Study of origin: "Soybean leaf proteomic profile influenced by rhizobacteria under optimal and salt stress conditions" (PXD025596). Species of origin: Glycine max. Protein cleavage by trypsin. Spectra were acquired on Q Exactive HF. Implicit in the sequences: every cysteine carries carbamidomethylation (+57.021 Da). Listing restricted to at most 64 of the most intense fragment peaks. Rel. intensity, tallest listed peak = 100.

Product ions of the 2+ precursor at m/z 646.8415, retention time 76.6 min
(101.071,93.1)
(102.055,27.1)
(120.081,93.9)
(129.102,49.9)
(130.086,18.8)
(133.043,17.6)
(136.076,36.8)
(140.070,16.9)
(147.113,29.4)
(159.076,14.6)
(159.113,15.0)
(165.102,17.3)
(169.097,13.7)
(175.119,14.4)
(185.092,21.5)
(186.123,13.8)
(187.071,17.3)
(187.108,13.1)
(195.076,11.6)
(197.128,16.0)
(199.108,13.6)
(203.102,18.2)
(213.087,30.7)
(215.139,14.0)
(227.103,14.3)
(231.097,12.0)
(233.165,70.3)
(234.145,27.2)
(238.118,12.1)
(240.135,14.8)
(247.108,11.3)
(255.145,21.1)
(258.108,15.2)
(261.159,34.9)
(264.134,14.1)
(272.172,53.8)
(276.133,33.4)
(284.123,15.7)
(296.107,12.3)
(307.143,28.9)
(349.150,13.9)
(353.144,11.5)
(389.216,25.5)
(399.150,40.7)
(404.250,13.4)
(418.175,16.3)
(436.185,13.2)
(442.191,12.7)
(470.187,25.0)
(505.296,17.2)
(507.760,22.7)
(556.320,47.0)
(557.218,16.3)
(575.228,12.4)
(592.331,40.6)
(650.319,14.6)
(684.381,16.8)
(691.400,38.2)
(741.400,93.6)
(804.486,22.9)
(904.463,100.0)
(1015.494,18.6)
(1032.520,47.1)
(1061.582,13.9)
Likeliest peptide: IFQYGQGGGIPR - 99%
Modifications: none
Molecular formula: C59H89N17O16
Cleavages seen: 7 of 11
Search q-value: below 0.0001
Source protein: Thylakoid membrane protein slr0575 (LOC100810571, C6T7J8)
Protein positions: 190-201
Taxon: Glycine max
Annotation: 101.07 Imm-Q, 120.08 Imm-F, 136.08 Imm-Y, 175.12 y1, 233.17 a2, 255.15 y2-NH3, 261.16 b2, 272.17 y2, 349.15 internal QYG, 389.22 b3, 556.32 y6, 684.38 y7, 741.40 y8, 904.46 y9, 1015.49 y10-NH3, 1032.52 y10